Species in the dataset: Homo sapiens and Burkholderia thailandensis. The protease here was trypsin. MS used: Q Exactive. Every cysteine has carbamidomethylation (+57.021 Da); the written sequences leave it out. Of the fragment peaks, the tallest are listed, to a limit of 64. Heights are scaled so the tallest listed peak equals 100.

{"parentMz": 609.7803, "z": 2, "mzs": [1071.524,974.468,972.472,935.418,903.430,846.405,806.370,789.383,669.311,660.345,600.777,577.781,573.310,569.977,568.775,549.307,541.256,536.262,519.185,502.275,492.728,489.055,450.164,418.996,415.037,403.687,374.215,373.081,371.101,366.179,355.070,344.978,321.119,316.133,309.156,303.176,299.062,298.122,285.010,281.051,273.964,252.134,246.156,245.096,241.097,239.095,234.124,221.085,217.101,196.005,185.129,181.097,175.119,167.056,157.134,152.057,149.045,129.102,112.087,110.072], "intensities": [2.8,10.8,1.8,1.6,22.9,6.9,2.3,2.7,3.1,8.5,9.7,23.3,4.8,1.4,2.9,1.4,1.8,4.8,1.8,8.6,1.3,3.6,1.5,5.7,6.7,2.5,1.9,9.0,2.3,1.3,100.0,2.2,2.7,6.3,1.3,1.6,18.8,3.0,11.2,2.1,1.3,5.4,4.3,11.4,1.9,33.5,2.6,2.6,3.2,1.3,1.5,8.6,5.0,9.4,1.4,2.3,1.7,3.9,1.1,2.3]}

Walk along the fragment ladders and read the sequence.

The neutral mass calculated from the precursor m/z 609.7803 and charge 2+ is 1217.546 Da.

The y series is read from the C-terminus and starts from water plus a proton (19.018):
y1 175.119: +156.101 = R
y2 303.176: +128.057 = Q
y3 374.215: +71.039 = A
y? 502.275: +128.060 = a gap, perhaps Q, or A + G
y? 573.310: +71.035 = A
y? 660.345: +87.035 = S
y? 789.383: +129.038 = E
y? 846.405: +57.022 = G
y? 903.430: +57.025 = G
y? 974.468: +71.038 = A
y? 1071.524: +97.056 = P
MH+ minus the last y ion: 147.03 = M(+15.99)

The b ions, taken from the N-terminus, build up from a proton (1.007):
b2 245.096: +244.089 = a gap, perhaps D + E, or M(+15.99) + P
b3 316.133: +71.037 = A

Reading, N- to C-terminus: M[Oxidation]PAGGESA[gap 128.060]AQR (unresolved stretches are given as masses).

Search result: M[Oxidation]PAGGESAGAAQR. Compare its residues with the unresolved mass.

GA accounts for the 128.060 gap (calc. 128.059).
Calculated mass 1217.546 Da; observed 1217.546 Da.

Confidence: almost certain
Fragment assignments:
- Imm-R-17, 112.087
- y(1), 175.119
- b(2)-64, 181.097
- a(2), 217.101
- b(2), 245.096
- b(3)-64, 252.134
- b(3)-18, 298.122
- y(2), 303.176
- b(4)-64, 309.156
- b(3), 316.133
- b(5)-64, 366.179
- y(3), 374.215
- y(5), 502.275
- y(12)(2+), 536.262
- y(6), 573.310
- precursor-64(2+), 577.781
- precursor-18(2+), 600.777
- y(7), 660.345
- y(8), 789.383
- y(9), 846.405
- y(10), 903.430
- y(11), 974.468
- y(12), 1071.524